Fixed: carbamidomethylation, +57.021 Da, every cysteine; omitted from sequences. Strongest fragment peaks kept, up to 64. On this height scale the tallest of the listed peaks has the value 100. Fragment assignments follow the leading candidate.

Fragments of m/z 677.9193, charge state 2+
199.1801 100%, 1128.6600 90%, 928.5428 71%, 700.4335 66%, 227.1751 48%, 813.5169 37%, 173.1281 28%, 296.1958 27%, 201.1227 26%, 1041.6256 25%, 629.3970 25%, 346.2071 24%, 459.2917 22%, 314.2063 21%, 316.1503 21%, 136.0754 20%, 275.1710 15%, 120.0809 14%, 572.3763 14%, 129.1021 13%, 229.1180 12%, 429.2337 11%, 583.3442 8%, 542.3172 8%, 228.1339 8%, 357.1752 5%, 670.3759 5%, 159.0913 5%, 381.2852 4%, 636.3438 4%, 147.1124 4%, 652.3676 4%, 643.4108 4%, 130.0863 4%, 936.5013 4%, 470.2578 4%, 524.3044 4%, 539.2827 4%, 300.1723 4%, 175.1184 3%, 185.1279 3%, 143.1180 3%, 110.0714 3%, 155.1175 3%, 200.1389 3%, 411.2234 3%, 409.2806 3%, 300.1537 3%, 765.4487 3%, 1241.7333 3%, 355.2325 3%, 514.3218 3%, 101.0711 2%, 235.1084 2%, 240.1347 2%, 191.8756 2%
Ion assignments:
147.11: y1
275.17: y3
346.21: y4
459.29: y5
572.38: y6
629.40: y7
700.43: y8
813.52: y9
928.54: y10
1041.63: y11
1128.66: y12
1241.73: y13
227.18: b2
314.21: b3
542.32: b5
129.10: y1-H2O
130.09: y1-NH3
200.14: y2-H2O
201.12: y2-NH3
296.20: b3-H2O
409.28: b4-H2O
524.30: b5-H2O
765.45: b8-H2O
199.18: a2
514.32: a5
185.13: LA internal
229.12: LD internal
300.15: DLA internal
316.15: SLD internal
355.23: LAGL internal
357.18: DLAG internal
429.23: LSLD internal
Peptide call: LLSLDLAGLLAGAK (prob. 99%)
Molecular formula: C62H111N15O18
Calculated mass: 1353.8232 Da
Bonds covered: 12 of 13
Residues the ladder does not order: G12-A13

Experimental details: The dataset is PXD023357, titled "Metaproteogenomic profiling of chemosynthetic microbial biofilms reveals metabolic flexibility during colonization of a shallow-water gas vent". Experimental condition: organism: microbial mat metagenome (Epsilon- and Gammaproteobacteria); material: filamentous microbial biofilm; setting: shallow-water marine gas vent, about 3 m depth; extract: total protein, Laemmli buffer and urea, in-gel trypsin digest; method: label-free nanoLC-MS/MS, C18, Q Exactive HF, data-dependent acquisition. Proteolytic enzyme: trypsin.